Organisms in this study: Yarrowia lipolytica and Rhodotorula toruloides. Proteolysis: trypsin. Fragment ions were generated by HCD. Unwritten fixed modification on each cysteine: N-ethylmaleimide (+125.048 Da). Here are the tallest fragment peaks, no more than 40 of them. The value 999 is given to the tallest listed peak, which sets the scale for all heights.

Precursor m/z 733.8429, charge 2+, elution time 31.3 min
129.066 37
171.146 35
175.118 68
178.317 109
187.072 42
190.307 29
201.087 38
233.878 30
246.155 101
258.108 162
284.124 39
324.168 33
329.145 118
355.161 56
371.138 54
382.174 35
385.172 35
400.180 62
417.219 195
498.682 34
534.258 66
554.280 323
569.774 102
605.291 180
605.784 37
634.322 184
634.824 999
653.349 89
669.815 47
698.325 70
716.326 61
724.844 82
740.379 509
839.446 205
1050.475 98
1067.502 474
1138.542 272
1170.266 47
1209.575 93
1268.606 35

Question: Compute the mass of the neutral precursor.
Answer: The expression (m/z − 1.00728) × 2 evaluates to 1465.671 Da.

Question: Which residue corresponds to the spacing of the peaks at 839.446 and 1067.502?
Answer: The residue matching the gap of 228.056 is cysteine (C) with N-ethylmaleimide, residue mass 228.057.

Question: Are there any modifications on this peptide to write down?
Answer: No modification to report.

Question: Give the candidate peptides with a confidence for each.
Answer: AGEAACVSVHGANR [0.99]

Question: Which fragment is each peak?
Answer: 175.118 y1 | 417.219 y4 | 554.280 y5 | 653.349 y6 | 740.379 y7 | 839.446 y8 | 1067.502 y9 | 534.258 y9²⁺ | 1138.542 y10 | 569.774 y10²⁺ | 1209.575 y11 | 605.291 y11²⁺ | 669.815 y12²⁺ | 698.325 y13²⁺ | 129.066 b2 | 258.108 b3 | 329.145 b4 | 400.180 b5 | 1050.475 b10 | 382.174 b5-H2O | 724.844 precursor-H2O²⁺ | 187.072 int GE | 201.087 int EA | 324.168 int SVH | 371.138 int AAC